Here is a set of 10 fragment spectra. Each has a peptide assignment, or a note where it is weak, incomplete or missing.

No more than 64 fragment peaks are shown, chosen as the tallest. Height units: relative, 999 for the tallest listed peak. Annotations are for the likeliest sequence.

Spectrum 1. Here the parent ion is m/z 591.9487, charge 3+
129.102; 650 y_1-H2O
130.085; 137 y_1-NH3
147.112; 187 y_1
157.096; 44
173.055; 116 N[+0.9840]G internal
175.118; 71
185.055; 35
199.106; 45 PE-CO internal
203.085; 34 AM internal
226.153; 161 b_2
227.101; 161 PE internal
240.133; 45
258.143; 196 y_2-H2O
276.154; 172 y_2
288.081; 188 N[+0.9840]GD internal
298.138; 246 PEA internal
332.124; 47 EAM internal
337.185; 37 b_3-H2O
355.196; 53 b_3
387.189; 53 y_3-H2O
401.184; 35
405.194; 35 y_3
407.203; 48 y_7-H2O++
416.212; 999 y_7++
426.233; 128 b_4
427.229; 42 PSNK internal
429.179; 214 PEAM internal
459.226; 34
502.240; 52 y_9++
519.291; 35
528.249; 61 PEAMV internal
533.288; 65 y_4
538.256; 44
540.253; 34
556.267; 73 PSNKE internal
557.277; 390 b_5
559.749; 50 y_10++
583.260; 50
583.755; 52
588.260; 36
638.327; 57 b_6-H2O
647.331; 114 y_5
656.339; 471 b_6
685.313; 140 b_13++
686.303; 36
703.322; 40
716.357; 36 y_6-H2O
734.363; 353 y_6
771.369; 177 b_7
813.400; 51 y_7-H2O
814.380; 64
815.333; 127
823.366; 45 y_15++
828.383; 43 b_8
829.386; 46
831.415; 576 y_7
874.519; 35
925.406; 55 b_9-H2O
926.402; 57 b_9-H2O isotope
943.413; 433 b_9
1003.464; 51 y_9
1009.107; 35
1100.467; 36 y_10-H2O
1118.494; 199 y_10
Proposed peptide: KPEAMVN[+0.9840]GDPSNKEEK - confident
Cleavages seen: 15 of 15

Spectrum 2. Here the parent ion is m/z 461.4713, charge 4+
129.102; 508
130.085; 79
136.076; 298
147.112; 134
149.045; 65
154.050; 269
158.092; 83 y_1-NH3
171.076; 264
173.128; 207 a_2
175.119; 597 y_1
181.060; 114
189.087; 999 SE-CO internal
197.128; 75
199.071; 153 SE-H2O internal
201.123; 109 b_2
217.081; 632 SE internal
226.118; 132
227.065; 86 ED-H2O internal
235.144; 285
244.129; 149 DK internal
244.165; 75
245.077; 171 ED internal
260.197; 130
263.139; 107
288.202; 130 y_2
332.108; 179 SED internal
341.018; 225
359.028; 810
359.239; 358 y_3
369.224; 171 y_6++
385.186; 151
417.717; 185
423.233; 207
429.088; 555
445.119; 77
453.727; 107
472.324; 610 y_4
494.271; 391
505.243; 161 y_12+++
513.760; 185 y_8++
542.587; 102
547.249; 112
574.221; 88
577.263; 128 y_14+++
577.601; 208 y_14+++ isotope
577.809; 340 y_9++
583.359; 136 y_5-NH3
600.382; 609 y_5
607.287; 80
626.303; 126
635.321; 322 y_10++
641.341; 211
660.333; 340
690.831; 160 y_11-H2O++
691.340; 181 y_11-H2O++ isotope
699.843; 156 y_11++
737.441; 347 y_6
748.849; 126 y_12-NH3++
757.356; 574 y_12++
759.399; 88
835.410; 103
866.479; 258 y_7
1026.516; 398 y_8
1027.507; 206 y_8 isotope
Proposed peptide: ISEDEDKC[+57.0215]EHQLALR - confident
Cleavages seen: 14 of 14

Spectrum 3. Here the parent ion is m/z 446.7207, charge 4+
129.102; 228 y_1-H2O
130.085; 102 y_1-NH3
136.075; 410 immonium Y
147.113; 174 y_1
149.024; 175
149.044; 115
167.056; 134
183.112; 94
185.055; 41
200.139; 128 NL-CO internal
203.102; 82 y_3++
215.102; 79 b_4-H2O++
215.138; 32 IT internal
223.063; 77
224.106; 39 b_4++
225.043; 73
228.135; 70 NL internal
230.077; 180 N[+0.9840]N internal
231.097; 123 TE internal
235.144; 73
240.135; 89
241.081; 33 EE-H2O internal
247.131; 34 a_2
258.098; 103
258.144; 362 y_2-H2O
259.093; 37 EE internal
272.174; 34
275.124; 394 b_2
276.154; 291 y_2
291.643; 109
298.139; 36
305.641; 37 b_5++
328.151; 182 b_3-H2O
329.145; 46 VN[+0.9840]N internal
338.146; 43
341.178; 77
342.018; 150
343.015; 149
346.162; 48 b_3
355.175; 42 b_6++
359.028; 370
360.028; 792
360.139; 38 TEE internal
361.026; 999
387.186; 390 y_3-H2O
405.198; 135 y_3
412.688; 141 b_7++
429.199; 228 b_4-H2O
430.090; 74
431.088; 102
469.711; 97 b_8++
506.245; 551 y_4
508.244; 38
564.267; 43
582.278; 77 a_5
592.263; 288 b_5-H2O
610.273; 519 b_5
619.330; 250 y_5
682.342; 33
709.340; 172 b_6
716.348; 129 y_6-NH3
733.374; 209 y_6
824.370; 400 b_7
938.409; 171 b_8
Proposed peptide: HHATYVN[+0.9840]NLNITEEK - confident
Cleavages seen: 13 of 14

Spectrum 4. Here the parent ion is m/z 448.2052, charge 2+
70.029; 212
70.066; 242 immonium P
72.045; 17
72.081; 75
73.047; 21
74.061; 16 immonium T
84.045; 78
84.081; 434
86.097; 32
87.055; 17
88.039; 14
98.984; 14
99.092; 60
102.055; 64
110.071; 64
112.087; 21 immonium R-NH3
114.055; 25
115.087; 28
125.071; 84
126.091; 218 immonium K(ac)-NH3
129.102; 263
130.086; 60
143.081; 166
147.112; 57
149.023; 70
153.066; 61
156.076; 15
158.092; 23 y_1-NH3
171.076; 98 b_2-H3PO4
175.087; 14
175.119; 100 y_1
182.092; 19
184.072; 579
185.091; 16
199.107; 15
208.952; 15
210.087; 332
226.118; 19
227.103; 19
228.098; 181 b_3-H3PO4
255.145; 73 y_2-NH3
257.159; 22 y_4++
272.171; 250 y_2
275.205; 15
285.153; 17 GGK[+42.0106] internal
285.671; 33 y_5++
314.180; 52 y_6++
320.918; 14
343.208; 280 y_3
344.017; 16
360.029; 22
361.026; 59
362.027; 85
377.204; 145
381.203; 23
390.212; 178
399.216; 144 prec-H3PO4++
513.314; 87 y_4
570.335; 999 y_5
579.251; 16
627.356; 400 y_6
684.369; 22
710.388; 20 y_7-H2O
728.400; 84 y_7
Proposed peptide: S[+79.9663]TGGK[+42.0106]APR - probable; else ST[+79.9663]GGK[+42.0106]APR - unlikely
Cleavages seen: 7 of 7

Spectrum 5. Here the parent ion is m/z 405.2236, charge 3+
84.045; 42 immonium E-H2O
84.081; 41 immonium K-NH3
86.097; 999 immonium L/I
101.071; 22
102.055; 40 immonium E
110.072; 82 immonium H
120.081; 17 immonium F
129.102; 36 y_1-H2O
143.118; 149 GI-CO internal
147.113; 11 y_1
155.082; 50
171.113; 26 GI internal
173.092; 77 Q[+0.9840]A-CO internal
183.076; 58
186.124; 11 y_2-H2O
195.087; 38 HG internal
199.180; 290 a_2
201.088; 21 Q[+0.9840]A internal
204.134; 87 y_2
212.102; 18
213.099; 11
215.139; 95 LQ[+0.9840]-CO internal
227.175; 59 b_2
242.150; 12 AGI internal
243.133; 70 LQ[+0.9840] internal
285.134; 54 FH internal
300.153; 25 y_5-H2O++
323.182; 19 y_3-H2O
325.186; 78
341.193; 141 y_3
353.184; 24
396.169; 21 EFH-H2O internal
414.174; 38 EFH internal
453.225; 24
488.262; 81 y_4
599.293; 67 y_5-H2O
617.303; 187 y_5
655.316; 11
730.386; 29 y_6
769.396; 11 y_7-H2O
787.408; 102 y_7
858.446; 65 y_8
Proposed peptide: LLQ[+0.9840]AGIEFHGK - confident
Cleavages seen: 9 of 10

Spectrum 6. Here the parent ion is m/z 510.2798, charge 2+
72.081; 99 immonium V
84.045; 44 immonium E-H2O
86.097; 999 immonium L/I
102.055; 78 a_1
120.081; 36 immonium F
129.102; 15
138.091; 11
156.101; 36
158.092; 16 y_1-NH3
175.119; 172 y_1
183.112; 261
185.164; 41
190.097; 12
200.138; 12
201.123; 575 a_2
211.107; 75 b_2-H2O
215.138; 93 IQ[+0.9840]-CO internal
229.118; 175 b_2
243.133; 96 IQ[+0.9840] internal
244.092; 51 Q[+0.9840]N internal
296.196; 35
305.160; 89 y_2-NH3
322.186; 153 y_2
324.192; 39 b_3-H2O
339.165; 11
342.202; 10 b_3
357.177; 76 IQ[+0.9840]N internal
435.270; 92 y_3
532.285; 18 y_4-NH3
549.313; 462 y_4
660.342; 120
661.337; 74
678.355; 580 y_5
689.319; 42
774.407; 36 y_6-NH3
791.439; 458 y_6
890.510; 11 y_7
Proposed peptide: EVIQ[+0.9840]NIFR - confident
Cleavages seen: 7 of 7

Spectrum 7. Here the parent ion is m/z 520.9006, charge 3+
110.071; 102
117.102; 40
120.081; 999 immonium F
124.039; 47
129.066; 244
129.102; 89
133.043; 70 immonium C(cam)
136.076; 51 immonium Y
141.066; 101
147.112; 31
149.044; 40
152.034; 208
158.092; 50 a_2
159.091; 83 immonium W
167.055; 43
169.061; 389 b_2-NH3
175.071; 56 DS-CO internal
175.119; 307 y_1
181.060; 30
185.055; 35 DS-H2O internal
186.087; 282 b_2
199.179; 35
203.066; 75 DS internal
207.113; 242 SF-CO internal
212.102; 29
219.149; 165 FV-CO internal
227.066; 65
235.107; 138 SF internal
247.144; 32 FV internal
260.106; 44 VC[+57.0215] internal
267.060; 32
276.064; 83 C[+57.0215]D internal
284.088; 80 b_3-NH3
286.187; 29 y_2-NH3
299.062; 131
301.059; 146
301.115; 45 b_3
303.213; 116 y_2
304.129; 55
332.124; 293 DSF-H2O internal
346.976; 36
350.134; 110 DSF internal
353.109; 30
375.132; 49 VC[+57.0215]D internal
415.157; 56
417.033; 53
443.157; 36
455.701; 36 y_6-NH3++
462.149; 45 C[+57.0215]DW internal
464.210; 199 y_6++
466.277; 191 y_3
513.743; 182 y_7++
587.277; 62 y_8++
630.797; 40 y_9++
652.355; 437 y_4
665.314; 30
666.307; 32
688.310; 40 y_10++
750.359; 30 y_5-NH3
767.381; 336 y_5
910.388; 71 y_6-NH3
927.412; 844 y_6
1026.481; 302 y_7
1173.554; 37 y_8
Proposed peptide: GQDSFVC[+57.0215]DWYKR - confident
Cleavages seen: 10 of 11

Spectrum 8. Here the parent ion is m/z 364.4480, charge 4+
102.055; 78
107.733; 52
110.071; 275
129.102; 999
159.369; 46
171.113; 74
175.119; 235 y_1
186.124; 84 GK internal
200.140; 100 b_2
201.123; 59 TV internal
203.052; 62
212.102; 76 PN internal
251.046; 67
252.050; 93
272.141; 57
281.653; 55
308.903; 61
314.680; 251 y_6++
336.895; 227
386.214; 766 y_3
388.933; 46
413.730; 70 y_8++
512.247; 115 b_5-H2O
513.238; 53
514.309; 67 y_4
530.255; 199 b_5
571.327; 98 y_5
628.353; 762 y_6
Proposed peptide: AKN[+0.9840]NTVTPGGKPNR - possible; else AKNN[+0.9840]TVTPGGKPNR - possible

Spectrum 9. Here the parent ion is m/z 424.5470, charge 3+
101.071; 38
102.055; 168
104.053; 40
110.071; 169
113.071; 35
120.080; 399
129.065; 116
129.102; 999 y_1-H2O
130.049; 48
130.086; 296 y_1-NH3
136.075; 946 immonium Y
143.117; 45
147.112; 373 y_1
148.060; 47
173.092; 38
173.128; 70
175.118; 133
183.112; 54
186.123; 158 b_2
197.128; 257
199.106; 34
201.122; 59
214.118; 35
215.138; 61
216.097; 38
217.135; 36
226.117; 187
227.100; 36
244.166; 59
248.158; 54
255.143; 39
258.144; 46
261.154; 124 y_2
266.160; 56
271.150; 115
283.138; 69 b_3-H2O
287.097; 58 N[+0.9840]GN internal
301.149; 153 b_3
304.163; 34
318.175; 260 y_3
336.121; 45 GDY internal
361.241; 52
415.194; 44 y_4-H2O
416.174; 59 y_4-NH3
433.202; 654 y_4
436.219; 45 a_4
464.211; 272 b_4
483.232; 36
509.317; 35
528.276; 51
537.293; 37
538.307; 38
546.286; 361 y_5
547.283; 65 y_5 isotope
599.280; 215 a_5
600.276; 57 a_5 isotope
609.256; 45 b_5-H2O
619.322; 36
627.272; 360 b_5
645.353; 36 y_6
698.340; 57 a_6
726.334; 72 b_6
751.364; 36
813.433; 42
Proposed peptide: KGDYYVLN[+0.9840]GNK - confident
Cleavages seen: 9 of 10

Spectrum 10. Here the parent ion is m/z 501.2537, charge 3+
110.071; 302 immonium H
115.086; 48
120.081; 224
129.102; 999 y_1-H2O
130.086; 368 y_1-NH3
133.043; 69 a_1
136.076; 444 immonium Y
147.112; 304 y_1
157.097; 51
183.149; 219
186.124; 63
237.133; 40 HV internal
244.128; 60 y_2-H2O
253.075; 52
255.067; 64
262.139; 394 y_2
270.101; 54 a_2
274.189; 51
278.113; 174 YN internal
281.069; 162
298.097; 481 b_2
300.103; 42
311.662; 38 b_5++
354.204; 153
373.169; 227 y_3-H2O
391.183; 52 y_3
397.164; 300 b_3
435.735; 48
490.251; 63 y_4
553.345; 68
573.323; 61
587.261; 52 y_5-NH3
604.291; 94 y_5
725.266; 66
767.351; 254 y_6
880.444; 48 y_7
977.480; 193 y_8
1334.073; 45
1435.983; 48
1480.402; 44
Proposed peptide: C[+57.0215]HVKPIYNVEDK - confident
Cleavages seen: 10 of 11

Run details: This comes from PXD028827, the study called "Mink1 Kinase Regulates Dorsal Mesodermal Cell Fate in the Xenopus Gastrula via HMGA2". Taxonomy: Xenopus tropicalis. The mass spectrometer was LTQ Orbitrap Elite.